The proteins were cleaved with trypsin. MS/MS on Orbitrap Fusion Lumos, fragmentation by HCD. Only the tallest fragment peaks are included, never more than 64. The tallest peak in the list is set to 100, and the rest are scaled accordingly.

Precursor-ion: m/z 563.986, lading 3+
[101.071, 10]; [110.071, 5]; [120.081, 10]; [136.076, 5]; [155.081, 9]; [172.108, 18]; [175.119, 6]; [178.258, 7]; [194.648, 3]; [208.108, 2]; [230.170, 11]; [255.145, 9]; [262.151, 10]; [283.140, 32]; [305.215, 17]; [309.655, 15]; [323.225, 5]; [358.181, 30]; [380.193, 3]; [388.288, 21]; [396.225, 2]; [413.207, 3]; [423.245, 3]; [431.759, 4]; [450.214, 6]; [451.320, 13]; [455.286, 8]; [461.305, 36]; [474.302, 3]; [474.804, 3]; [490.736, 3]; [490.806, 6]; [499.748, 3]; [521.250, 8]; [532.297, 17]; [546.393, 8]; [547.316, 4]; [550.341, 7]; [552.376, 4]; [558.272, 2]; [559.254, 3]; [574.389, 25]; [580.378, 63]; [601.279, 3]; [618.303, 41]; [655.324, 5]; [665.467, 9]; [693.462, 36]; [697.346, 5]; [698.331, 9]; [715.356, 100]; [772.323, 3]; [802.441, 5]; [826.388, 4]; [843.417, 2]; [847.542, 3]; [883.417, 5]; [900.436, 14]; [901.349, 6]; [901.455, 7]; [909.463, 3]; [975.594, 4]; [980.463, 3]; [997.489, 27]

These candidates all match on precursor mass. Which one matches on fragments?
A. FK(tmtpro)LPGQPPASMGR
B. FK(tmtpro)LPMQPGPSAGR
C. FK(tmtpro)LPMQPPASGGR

A
Matching b and y ions: 14 for A, 5 for B and 5 for C.

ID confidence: 0.99
Explained peaks:
| m/z | ion |
|---|---|
| 101.071 | immonium Q |
| 120.081 | immonium F |
| 155.081 | internal PG |
| 175.119 | y1 |
| 283.140 | internal PGQ |
| 305.215 | tag ion |
| 309.655 | y6 2+ |
| 358.181 | y7 2+ |
| 380.193 | internal PGQP |
| 396.225 | internal LPGQ |
| 413.207 | y8-H2O 2+ |
| 450.214 | y4 |
| 490.736 | y10-NH3 2+ |
| 521.250 | y5 |
| 546.393 | internal K(tmtpro)L |
| 580.378 | b2 |
| 601.279 | y6-NH3 |
| 618.303 | y6 |
| 665.467 | a3 |
| 693.462 | b3 |
| 697.346 | y7-H2O |
| 698.331 | y7-NH3 |
| 715.356 | y7 |
| 826.388 | y8-NH3 |
| 843.417 | y8 |
| 847.542 | b5 |
| 883.417 | y9-NH3 |
| 900.436 | y9 |
| 975.594 | b6 |
| 980.463 | y10-NH3 |
| 997.489 | y10 |